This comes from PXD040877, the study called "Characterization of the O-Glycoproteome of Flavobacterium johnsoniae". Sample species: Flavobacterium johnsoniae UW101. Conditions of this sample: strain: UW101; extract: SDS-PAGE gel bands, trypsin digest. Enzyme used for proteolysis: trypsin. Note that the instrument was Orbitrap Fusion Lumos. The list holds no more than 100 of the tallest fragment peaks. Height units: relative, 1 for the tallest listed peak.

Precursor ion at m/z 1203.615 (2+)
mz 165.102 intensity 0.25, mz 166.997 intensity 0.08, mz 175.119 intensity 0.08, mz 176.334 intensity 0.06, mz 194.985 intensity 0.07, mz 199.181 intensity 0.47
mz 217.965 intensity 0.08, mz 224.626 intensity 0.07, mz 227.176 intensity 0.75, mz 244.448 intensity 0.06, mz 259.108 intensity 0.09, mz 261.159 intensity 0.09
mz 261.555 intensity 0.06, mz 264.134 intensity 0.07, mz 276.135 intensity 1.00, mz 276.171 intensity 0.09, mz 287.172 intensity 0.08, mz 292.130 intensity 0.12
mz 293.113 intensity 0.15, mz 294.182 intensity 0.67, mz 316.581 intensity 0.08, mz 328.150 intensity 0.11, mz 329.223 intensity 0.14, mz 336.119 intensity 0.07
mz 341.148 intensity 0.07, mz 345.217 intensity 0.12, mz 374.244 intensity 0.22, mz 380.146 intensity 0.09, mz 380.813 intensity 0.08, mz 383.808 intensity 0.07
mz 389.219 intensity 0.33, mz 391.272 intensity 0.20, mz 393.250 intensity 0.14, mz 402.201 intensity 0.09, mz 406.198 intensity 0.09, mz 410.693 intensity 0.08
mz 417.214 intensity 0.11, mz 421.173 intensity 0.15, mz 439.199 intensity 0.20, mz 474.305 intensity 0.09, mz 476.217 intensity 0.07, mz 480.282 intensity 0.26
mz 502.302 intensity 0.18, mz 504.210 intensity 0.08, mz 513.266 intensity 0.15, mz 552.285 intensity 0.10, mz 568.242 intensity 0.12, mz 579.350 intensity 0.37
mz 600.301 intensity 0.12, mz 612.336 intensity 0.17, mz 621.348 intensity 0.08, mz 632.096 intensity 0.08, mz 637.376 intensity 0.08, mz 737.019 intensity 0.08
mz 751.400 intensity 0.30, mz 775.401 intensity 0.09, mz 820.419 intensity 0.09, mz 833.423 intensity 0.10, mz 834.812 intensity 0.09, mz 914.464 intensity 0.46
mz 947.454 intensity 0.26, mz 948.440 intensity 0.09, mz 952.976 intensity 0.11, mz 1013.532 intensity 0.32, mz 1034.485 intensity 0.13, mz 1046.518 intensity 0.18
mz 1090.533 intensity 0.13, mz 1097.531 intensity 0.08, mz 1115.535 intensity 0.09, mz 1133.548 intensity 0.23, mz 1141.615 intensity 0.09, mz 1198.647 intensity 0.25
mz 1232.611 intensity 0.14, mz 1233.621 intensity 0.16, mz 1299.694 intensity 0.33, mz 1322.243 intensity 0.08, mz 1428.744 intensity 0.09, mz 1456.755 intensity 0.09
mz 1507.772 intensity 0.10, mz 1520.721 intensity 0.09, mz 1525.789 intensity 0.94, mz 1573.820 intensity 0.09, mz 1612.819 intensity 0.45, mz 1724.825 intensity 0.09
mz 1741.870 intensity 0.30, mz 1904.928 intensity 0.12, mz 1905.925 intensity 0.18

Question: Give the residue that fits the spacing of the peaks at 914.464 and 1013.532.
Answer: Gap of 99.068 observed, consistent with residue mass 99.068 for valine (V).

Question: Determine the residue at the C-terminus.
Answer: K (lysine).

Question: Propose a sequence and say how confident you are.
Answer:
1. LLFQYESPETGKVYGDVSVFK, confident

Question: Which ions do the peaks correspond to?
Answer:
199.181  a(2)
227.176  b(2)
261.159  int. LF
264.134  int. QY-28
276.135  int. FQ
276.171  y(2)-18
287.172  int. TGK
292.130  int. QY
293.113  int. YE
294.182  y(2)
328.150  int. PET
336.119  int. YGD
374.244  b(3)
380.146  int. YES
389.219  int. LFQ
393.250  y(3)
421.173  int. QYE
439.199  int. FQY
474.305  a(4)
480.282  y(4)
502.302  b(4)
513.266  int. PETGK
552.285  int. LFQY
568.242  int. FQYE
579.350  y(5)
612.336  int. PETGKV
751.400  y(7)
914.464  y(8)
952.976  y(17)^2
1013.532  y(9)
1090.533  y(19)^2
1198.647  y(11)
1299.694  y(12)
1428.744  y(13)
1507.772  y(14)-18
1525.789  y(14)
1612.819  y(15)
1724.825  y(16)-17
1741.870  y(16)
1904.928  y(17)
1905.925  y(17) M+1

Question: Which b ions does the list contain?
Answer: b2, b3 and b4.

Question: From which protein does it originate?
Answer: Uncharacterized protein (Fjoh_2853, A5FFZ4), residues 89 to 109.

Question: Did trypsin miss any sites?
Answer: 1 missed, following K12.